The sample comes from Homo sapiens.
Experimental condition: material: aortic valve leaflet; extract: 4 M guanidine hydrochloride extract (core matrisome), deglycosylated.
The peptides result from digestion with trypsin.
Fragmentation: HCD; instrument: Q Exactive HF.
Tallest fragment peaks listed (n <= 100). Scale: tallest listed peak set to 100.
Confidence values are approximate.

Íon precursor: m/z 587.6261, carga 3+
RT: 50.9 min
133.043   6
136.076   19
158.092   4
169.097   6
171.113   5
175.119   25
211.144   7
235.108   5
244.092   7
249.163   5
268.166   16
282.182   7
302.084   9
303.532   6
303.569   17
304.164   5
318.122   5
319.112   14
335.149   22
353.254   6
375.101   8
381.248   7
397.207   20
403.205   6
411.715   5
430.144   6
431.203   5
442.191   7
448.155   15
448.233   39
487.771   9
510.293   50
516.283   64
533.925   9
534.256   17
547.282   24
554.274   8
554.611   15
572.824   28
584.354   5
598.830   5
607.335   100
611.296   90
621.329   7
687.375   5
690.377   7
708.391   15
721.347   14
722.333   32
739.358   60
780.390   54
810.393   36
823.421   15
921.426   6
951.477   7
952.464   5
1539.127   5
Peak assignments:
175.119: y1 +R
335.149: y2 +C(cam)
448.233: y3 +L
611.296: y4 +Y
739.358: y5 +Q
810.393: y6 +A
211.144: b2 +LP
282.182: b3 +A
381.248: b4 +V
510.293: b5 +E
708.391: b7 +PT
823.421: b8 +D
951.477: b9 +Q
158.092: y1-NH3
318.122: y2-NH3
431.203: y3-NH3
722.333: y5-NH3
921.426: y7-NH3
690.377: b7-H2O
353.254: a4
169.097: internal PA
171.113: internal AV
244.092: internal DQ
268.166: internal PAV
397.207: internal PAVE
442.191: internal PTDQ
133.043: imm. C(cam)
136.076: imm. Y
ID: LPAVEPTDQAQYLC(cam)R
Conf.: very high, 99%
PTMs: carbamidomethylation on C14; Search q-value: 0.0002; Taxon: Homo sapiens; Residues the ladder does not order: L1-P2, P6-T7